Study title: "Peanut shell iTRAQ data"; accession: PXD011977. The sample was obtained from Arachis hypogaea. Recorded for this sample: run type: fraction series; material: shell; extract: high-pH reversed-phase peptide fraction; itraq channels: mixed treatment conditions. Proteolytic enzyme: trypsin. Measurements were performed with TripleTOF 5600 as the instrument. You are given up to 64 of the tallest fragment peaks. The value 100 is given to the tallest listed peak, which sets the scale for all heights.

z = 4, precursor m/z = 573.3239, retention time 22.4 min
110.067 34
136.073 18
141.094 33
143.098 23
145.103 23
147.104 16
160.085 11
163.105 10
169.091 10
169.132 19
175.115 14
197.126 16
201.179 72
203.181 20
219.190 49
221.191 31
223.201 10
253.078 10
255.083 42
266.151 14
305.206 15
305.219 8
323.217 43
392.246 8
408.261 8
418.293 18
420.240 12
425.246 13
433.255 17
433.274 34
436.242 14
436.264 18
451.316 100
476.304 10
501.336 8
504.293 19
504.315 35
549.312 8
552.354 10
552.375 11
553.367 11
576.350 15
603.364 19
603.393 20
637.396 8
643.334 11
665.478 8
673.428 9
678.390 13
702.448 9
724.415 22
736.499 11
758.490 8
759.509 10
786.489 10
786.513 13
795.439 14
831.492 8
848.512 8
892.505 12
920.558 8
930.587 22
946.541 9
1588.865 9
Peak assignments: 451.316 [y1 +K[iTRAQ8plex]] | 724.415 [y4 +SGE] | 1588.865 [y12] | 433.274 [b1 +[iTRAQ8plex]-Q] | 504.315 [b2 +A] | 702.448 [b4 +VV] | 831.492 [b5 +E] | 476.304 [a2]
Sequence: [iTRAQ8plex]-QAVVEDPVIDPVSGEK[iTRAQ8plex]
Conf.: 0.90
Elemental formula: C87[13C]14H168N24[15N]2O33
Monoisotopic mass: 2289.2678 Da
Matched intensity: 19%
Bond coverage: 6 of 15
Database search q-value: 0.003
Neutral mass: 2289.266 Da